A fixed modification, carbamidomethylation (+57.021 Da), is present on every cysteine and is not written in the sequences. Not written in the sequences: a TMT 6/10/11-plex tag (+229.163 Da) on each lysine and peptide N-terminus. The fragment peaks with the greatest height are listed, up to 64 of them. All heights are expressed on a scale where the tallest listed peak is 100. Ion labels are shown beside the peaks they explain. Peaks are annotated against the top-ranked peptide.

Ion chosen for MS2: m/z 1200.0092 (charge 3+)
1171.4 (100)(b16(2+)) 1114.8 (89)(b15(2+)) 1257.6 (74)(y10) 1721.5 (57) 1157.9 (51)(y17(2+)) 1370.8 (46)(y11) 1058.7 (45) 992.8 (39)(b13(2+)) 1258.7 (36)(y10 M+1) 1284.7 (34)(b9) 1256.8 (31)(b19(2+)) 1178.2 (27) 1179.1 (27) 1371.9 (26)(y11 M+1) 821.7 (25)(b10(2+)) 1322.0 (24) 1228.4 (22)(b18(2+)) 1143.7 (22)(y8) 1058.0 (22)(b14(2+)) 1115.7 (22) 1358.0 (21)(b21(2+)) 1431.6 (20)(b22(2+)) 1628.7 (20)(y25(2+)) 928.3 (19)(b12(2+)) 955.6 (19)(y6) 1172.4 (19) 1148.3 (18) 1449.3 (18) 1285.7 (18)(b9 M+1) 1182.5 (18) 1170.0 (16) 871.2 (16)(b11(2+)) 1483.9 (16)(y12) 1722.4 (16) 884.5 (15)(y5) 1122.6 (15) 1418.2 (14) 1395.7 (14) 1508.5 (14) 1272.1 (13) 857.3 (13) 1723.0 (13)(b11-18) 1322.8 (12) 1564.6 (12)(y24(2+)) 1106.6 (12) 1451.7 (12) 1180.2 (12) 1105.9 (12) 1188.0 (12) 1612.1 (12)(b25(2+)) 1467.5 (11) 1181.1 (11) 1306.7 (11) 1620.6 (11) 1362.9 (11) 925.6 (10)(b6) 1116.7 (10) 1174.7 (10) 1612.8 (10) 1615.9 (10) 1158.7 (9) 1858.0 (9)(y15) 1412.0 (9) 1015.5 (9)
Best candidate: IQLINNMLDKVNEMIIGGGMAFTFLK, near certain, 99%
Modified residues: only the fixed ones; Formula: C155[13C]12H276N35[15N]3O42S3; Calculated mass: 3597.0105 Da; Explained intensity: 59%; Cleavages seen: 17 of 25; Protein match: Phosphoglycerate kinase 1 (PGK1, P00558); Position in protein: 221-246; Precursor neutral mass: 3597.006 Da; Residues whose order the peaks leave open: L3-N6, M7-D9, T23-L25

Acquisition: Sample organism: Homo sapiens. Cleavage enzyme: trypsin. Note that the data were acquired on Orbitrap Fusion Lumos with CID fragmentation. MS2 resolution: low (0.5 m/z tolerance).